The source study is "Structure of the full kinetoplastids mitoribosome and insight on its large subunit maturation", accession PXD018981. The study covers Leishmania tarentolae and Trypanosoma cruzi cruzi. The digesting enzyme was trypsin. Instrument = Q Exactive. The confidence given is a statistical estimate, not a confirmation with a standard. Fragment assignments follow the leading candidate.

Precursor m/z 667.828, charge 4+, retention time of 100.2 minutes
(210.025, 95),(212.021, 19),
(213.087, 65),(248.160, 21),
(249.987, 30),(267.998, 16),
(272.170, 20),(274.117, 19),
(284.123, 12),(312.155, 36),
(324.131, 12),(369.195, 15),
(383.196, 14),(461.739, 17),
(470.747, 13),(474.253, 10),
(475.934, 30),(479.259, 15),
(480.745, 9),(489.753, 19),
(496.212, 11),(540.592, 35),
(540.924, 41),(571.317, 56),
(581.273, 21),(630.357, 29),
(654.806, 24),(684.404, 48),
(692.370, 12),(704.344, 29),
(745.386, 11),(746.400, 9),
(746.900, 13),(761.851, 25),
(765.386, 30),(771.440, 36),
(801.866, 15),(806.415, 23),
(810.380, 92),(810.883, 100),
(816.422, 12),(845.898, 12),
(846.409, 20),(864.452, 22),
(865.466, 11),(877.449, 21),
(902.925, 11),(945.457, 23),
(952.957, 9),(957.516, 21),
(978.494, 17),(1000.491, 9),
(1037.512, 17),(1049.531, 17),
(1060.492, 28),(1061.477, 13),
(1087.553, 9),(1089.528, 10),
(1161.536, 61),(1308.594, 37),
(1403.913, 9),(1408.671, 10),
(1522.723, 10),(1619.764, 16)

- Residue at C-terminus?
  Lysine, symbol K.

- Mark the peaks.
  248.160 -> y2, 474.253 -> y4, 630.357 -> y5, 745.386 -> y6, 816.422 -> y7, 945.457 -> y8, 1060.492 -> y9, 1161.536 -> y10, 581.273 -> y10++, 1308.594 -> y11, 654.806 -> y11++, 704.344 -> y12++, 1522.723 -> y13, 761.851 -> y13++, 1619.764 -> y14, 810.380 -> y14++, 540.592 -> y14+++, 845.898 -> y15++, 902.925 -> y16++, 1037.512 -> y19++, 496.212 -> b5, 765.386 -> b8, 383.196 -> b8++, 864.452 -> b9, 978.494 -> b10, 489.753 -> b10++, 1049.531 -> b11, 801.866 -> y14-NH3++, 1000.491 -> y18-NH3++, 480.745 -> b10-H2O++, 1089.528 -> b21-NH3++, 213.087 -> internal PD, 284.123 -> internal APD, 312.155 -> internal PDV, 324.131 -> internal AN(deam)H, 540.924 -> y14+++ iso1, 810.883 -> y14++ iso1

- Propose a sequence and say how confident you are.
  TAAN(deam)HVGLVNAPDVFTDEADRPETK, probability 90%

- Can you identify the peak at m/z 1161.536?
  The peak at m/z 1161.536 is the ion y10, which here means the last 10 residues (TDEADRPETK), charge 1+.

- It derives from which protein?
  Uncharacterized protein (C3747_255g30, A0A2V2VJJ4, Trypanosoma cruzi), residues 159 to 183 (other genes whose proteins hold it: 3).

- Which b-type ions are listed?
  b5, b8, b9, b10 and b11.